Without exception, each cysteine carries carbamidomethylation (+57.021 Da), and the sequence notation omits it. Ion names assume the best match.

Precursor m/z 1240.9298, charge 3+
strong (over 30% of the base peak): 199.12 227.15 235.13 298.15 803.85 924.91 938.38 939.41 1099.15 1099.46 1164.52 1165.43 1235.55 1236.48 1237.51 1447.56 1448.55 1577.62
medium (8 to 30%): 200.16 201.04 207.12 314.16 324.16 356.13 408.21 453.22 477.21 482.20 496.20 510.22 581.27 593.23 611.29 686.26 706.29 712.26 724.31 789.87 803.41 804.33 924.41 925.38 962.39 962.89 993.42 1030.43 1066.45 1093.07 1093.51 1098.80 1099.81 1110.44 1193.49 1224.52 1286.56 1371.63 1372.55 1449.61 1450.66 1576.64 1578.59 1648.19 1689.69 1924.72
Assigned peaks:
| m/z | ion |
|---|---|
| 482.20 | y3 +FCR |
| 581.27 | y4 +V |
| 712.26 | y5 +M |
| 938.38 | y7 +PE |
| 1164.52 | y9 +PE |
| 1235.55 | y10 +A |
| 1447.56 | y12 +PD |
| 724.31 | y12^2 |
| 1576.64 | y13 +E |
| 1689.69 | y14 +L |
| 962.89 | y16^2 +PH |
| 1093.07 | y18^2 +NF |
| 1193.49 | y20^2 +TV |
| 1286.56 | y21^2 +W |
| 1066.45 | y27^3 |
| 1648.19 | y28^2 +P |
| 1099.15 | y28^3 |
| 1165.43 | y30^3 +AE |
| 227.15 | b2 +LL |
| 298.15 | b3 +A |
| 199.12 | a2 |
| 939.41 | y7 M+1 |
| 1236.48 | y10 M+1 |
| 1448.55 | y12 M+1 |
| 1577.62 | y13 M+1 |
Match: LLAEPPEEGTLWTVNFPHLEPDAPEPEMVFCR
Confidence: 0.99
Mods: only the fixed ones | Calculated mass: 3719.7640 Da | Error: +1.0 ppm | Matched intensity: 58% | Protein match: 5'-nucleotidase (Tery_1774, Q114P0) | Protein positions: 151-182 | Species: Trichodesmium erythraeum | Precursor neutral mass: 3719.768 Da

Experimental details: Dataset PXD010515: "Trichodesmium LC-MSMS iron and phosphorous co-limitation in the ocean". The sample material stems from Trichodesmium erythraeum IMS101. Sample details: strain: IMS101. Peptides were produced with trypsin as the protease. Spectra from Orbitrap Fusion. Fragments were measured at unit resolution, so match them within 0.5 m/z.